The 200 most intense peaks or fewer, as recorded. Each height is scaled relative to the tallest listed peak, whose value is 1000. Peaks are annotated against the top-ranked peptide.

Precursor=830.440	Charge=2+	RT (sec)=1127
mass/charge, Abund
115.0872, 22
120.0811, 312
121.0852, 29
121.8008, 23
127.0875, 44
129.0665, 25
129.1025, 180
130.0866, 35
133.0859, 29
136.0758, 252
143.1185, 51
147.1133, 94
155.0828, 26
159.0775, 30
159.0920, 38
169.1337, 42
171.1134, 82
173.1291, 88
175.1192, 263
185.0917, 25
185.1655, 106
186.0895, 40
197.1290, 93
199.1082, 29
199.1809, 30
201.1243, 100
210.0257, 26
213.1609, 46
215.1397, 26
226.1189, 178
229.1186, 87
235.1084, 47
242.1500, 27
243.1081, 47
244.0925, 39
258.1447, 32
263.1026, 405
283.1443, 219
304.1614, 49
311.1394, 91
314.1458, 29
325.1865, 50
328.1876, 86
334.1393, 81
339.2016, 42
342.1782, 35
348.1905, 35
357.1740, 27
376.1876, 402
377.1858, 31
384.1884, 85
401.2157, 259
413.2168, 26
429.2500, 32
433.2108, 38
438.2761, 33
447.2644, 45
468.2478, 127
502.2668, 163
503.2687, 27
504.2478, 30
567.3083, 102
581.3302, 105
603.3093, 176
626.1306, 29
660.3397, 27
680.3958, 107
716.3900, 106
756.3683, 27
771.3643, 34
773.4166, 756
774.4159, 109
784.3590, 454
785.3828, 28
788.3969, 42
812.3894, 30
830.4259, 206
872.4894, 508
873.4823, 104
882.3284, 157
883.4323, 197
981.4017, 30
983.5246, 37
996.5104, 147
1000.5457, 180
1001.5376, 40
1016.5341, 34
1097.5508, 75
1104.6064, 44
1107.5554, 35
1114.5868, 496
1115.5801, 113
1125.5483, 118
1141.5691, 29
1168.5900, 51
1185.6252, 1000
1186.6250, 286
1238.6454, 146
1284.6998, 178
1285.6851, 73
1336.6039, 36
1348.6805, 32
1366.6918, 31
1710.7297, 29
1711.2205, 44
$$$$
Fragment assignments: y1 +R = 175.12, y2 +E = 304.16, y3 +P = 401.22, y4 +T = 502.27, y5 +T = 603.31, y6 +L = 716.39, y7 +G = 773.42, y8 +V = 872.49, y9 +Q = 1000.55, y10 +N = 1114.59, y11 +A = 1185.63, y12 +V = 1284.70, b2 +FD = 263.10, b3 +L = 376.19, b6 +VAN = 660.34, b7 +Q = 788.40, y3-17 = 384.19, y9-17 = 983.52, y10-17 = 1097.55, y11-17 = 1168.59, b7-17 = 771.36, a2 = 235.11, a3 = 348.19, int. VA-28 = 143.12, int. VA = 171.11, int. LV-28 = 185.17, int. AN = 186.09, int. LT-18 = 197.13, int. TP = 199.11, int. DL-28 = 201.12, int. LV = 213.16, int. LT = 215.14, int. DL = 229.12, int. NQ = 243.11, int. ANQ = 314.15, int. DLV = 328.19, int. NQV = 342.18, int. VANQ = 413.22, F immonium = 120.08, F immonium+i = 121.09, y4+i = 503.27, y7+i = 774.42, y11+i = 1186.63
ID: FDLVANQVGLTTPER (confidence 70%); or FDIVANQVGLTTPER (confidence 25%)
Leucine and isoleucine cannot be told apart here.
Precursor neutral mass: 1658.865 Da

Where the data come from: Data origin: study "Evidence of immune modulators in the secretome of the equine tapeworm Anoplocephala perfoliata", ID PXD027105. Recorded for this sample: organism: Anoplocephala perfoliata; material: excretory-secretory products (culture supernatant of adult worms); medium: supplemented DMEM; time: 5 h in vitro maintenance. Proteins were digested with trypsin. The peptides were measured on Q Exactive HF.